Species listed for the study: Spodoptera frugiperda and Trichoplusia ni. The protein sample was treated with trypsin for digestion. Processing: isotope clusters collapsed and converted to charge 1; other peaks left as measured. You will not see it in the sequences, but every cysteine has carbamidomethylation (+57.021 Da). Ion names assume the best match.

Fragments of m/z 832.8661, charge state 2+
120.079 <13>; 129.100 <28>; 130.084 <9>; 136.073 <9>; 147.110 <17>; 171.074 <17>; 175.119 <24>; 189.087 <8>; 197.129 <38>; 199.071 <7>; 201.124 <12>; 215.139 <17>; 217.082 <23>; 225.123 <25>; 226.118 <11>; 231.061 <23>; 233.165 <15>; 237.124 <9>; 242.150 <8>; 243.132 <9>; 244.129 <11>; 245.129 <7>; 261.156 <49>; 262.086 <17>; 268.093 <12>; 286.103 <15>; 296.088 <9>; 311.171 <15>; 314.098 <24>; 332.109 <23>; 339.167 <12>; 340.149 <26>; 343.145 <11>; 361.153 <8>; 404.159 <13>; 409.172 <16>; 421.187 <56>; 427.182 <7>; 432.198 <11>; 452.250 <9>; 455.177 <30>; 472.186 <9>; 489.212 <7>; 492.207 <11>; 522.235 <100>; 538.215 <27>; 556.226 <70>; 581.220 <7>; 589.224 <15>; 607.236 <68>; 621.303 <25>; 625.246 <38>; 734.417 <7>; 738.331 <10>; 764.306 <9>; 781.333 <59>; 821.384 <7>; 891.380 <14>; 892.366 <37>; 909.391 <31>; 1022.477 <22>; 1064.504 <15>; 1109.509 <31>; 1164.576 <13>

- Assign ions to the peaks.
  147.110 [y1 +K] | 261.156 [y2 +N] | 421.187 [y3 +C] | 522.235 [y4 +T] | 621.303 [y5 +V] | 781.333 [y6 +C] | 909.391 [y7 +Q] | 1022.477 [y8 +L] | 1109.509 [y9 +S] | 225.123 [b2 +[Gln->pyro-Glu]-QI] | 340.149 [b3 +D] | 455.177 [b4 +D] | 556.226 [b5 +T] | 130.084 [y1-NH3] | 244.129 [y2-NH3] | 404.159 [y3-NH3] | 764.306 [y6-NH3] | 891.380 [y7-H2O] | 892.366 [y7-NH3] | 538.215 [b5-H2O] | 625.246 [b6-H2O] | 738.331 [b7-H2O] | 197.129 [a2] | 427.182 [a4] | 189.087 [internal-TS] | 199.071 [internal-DT-H2O] | 201.124 [internal-SL] | 217.082 [internal-DT] | 231.061 [internal-DD] | 242.150 [internal-LQ] | 262.086 [internal-TC] | 314.098 [internal-DDT-H2O] | 332.109 [internal-DDT] | 343.145 [internal-CVT-H2O] | 361.153 [internal-CVT] | 489.212 [internal-SLQC]

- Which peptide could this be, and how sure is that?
  [Gln->pyro-Glu]-QIDDTSLQCVTCNK - confident, 99%